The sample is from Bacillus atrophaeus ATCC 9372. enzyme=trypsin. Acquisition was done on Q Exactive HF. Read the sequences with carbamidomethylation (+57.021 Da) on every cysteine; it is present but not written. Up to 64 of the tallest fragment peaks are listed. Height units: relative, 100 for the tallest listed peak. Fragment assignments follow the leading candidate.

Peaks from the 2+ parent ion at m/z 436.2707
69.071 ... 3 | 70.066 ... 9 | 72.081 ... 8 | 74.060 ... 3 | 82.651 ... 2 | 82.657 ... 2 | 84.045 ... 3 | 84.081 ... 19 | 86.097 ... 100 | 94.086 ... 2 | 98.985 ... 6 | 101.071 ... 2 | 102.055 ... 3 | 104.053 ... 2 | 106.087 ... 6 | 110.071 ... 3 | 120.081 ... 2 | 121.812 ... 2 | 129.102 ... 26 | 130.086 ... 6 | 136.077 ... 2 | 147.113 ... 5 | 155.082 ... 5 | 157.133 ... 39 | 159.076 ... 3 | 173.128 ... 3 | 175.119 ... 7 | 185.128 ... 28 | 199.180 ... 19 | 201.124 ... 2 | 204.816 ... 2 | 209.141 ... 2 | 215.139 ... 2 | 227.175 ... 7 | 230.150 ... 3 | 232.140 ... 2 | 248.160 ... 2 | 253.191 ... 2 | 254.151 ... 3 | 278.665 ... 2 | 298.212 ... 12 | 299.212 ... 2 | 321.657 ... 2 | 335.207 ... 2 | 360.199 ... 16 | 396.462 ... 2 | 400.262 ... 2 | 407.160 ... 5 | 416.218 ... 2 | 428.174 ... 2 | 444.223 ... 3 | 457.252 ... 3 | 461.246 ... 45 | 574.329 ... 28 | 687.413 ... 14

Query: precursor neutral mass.
870.527 Da, found by subtracting 1.00728 from the m/z and multiplying the difference by 2.

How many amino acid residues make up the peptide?
Number of residues: 9.

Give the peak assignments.
y1 +R 175.119; y2 +G 232.140; y4 +GA 360.199; y5 +T 461.246; y6 +I 574.329; y7 +I 687.413; b2 +AI 185.128; b3 +I 298.212; y5-NH3 444.223; y6-H2O^2+ 278.665; y7-H2O^2+ 335.207; a2 157.133; internal-TG 159.076; internal-II-CO 199.180; internal-IT 215.139; internal-II 227.175; imm T 74.060; imm L/I 86.097

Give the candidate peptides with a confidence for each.
1) AIIITGAGR (confidence 0.99)

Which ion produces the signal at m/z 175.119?
Ion: y1. m/z: 175.119. Corresponds to the last residue (R), charge 1+.